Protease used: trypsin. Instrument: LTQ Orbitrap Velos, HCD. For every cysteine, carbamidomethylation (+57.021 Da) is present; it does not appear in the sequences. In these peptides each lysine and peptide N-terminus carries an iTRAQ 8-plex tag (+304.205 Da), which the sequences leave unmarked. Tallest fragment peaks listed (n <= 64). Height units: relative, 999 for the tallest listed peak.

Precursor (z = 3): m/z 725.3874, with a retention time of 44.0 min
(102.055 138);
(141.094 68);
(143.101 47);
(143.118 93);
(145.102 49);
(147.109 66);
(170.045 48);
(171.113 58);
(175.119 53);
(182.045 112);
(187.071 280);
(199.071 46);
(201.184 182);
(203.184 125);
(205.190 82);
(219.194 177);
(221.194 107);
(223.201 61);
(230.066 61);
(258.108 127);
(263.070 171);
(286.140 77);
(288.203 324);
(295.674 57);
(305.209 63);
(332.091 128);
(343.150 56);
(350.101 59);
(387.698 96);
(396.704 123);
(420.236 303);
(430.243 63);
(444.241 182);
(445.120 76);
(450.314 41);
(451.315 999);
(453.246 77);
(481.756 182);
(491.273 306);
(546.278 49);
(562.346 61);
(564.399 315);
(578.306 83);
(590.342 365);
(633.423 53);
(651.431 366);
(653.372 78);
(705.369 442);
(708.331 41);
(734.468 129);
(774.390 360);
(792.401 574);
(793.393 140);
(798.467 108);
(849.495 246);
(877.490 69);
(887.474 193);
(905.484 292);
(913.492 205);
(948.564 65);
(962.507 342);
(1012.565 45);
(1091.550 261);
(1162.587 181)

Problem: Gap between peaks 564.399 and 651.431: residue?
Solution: Between the peaks lies a gap of 87.032, matching serine (S), for which the residue mass is 87.032.

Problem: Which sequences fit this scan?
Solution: DAVDSLGEAVDM(ox)SIK
Estimated confidence: 99%
Alternatives: nothing close

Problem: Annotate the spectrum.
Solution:
451.32: y1
564.40: y2
651.43: y3
798.47: y4
913.49: y5
1012.57: y6
420.24: b1
491.27: b2
590.34: b3
705.37: b4
792.40: b5
905.48: b6
962.51: b7
1091.55: b8
1162.59: b9
633.42: y3-18
734.47: y4-64
849.50: y5-64
948.56: y6-64
774.39: b5-18
887.47: b6-18
562.35: a3
877.49: a6
143.12: AV-28 internal
171.11: AV internal
187.07: GE internal
258.11: GEA internal
263.07: DM(ox) internal
286.14: AVD internal
332.09: DM(ox)S-18 internal
350.10: DM(ox)S internal
102.06: immonium E
305.21: whole tag
793.39: b5 13C